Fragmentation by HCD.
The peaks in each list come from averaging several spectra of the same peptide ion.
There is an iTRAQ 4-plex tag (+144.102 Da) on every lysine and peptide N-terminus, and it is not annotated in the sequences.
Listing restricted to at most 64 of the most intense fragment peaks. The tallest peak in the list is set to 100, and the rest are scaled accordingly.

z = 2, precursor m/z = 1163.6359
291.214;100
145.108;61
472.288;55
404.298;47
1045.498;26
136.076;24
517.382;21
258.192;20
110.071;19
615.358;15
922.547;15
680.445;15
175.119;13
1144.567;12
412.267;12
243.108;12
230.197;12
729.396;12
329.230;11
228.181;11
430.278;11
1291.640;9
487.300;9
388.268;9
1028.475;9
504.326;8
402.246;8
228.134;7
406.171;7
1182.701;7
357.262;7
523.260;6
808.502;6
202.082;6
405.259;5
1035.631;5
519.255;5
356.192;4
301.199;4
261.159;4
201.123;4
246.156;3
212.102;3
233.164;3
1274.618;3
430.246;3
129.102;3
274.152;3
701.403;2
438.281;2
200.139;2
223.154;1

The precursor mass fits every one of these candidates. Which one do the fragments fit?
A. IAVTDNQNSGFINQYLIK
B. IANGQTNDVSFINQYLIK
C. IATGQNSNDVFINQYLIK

It's C: IATGQNSNDVFINQYLIK.

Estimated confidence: 99%
Labelled peaks: 136.076 imm(Y), 145.108 tag ion, 200.139 internal IN-CO, 202.082 internal NS, 228.134 internal IN, 230.197 a1, 233.164 internal FI-CO, 243.108 internal QN, 258.192 b1, 261.159 internal FI, 291.214 y1, 329.230 b2, 356.192 internal INQ, 404.298 y2, 406.171 internal NQY, 412.267 b3-H2O, 430.278 b3, 487.300 b4, 517.382 y3, 519.255 internal INQY, 615.358 b5, 680.445 y4, 701.403 a6, 729.396 b6, 808.502 y5, 922.547 y6, 1028.475 b9-NH3, 1035.631 y7, 1045.498 b9, 1144.567 b10, 1182.701 y8, 1274.618 b11-NH3, 1291.640 b11